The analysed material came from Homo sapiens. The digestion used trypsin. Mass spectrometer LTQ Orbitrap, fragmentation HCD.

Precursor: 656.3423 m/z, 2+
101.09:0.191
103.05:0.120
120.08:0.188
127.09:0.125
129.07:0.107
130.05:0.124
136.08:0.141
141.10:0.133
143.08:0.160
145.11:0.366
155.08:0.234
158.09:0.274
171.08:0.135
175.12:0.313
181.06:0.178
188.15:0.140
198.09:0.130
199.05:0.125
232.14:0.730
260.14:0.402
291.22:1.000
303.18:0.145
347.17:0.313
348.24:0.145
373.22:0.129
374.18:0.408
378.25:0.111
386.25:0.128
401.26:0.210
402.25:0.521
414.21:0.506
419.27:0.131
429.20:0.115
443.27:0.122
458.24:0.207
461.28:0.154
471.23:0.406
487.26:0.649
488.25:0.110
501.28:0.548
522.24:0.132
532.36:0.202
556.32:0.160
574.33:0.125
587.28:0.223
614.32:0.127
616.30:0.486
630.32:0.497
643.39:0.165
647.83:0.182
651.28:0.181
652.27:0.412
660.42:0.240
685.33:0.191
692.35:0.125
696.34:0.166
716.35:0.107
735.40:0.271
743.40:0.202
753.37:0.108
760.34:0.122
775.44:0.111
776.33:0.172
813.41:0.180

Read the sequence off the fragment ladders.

With a charge of 2+, the precursor at m/z 656.3423 amounts to 1310.670 Da as a neutral molecule.

y ladder (C-terminus first), start = water + proton (19.018):
y1 291.22: +272.20 = K(+144.10)
y2 419.27: +128.05 = Q
y3 532.36: +113.09 = L/I
y4 660.42: +128.06 = Q
y5 775.44: +115.02 = D
The last y ion falls 536.24 short of MH+, which corresponds to an open gap

b ladder, starting at 1.007 for a proton, read from the N-terminus:
b2 374.18: +373.17 = tentatively D + N, after taking off the terminal +144.10, order unknown
b4 652.27: +278.09 = tentatively D + Y, or F + M, or M + M(+15.99), order unknown

The complement of y 775.44 lies 163.06 from b 374.18: Y

What the steps support is (373.17 Da)YDQLQK[+144.1021]; they leave the rest open. Leu and Ile weigh the same, so both are written L.

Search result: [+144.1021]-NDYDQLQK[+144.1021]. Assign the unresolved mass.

[+144.1021]-ND accounts for the 373.17 gap (calc. 373.172).
Its calculated mass is 1310.671 Da, and the precursor gives 1310.670.

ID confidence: almost certain
Peak assignments: {"Imm-Y": 136.08, "whole tag": 145.11, "y1": 291.22, "b2": 374.18, "y2-H2O": 401.26, "y2-NH3": 402.25, "y2": 419.27, "y3": 532.36, "y4-NH3": 643.39, "prec-NH3 2+": 647.83, "b4": 652.27, "y4": 660.42, "y5": 775.44}